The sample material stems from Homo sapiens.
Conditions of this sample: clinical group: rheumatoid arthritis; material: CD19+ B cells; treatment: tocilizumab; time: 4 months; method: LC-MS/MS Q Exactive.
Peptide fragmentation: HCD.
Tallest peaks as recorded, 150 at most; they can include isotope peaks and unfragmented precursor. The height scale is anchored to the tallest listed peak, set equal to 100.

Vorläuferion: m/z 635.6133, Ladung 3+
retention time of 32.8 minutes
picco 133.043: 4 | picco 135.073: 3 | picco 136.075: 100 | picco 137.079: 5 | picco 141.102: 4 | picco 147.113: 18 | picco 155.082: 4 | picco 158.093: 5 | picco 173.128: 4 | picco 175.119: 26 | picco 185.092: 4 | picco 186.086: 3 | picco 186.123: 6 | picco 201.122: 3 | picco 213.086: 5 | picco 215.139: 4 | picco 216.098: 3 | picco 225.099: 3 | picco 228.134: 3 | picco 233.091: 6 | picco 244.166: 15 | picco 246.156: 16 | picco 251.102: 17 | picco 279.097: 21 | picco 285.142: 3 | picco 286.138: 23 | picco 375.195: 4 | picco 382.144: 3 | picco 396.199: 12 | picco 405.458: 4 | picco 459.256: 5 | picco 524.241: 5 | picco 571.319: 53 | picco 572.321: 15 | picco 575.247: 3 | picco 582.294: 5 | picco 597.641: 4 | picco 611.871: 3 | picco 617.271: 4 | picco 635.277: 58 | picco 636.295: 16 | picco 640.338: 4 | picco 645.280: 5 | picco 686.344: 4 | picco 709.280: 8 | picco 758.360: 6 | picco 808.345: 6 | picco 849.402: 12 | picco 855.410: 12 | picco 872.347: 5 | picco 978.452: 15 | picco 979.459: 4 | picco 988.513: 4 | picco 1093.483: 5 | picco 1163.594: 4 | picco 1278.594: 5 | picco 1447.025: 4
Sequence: YDANYDGKEYDPVEAR 0.99
Modified residues: none
Molecular formula: C83H117N21O31
Theoretical neutral mass: 1903.8224 Da
Error: -2.3 ppm
Share of listed intensity explained: 53%
Bonds covered: 9 of 15
Protein match: Microtubule-associated protein RP/EB family member 2 (MAPRE2, Q15555)
Position in protein: 158-173
Neutral mass: 1903.818 Da
Stretches of unproven order: Y1-D2, A3-Y5, D6-K8, P12-V13
Peak identities: 136.075 = immonium Y | 571.319 = y5+ | 175.119 = y1+ | 279.097 = b2+ | 251.102 = a2+ | 246.156 = y2+ | 572.321 = y5+ isotope | 978.452 = y8+ | 849.402 = y7+ | 186.123 = internal-GK | 158.093 = y1-NH3+ | 213.086 = internal-DP | 1278.594 = y11+ | 137.079 = immonium Y isotope | 375.195 = y3+ | 185.092 = internal-DP-CO | 979.459 = y8+ isotope | 686.344 = y6+ | 186.086 = internal-AN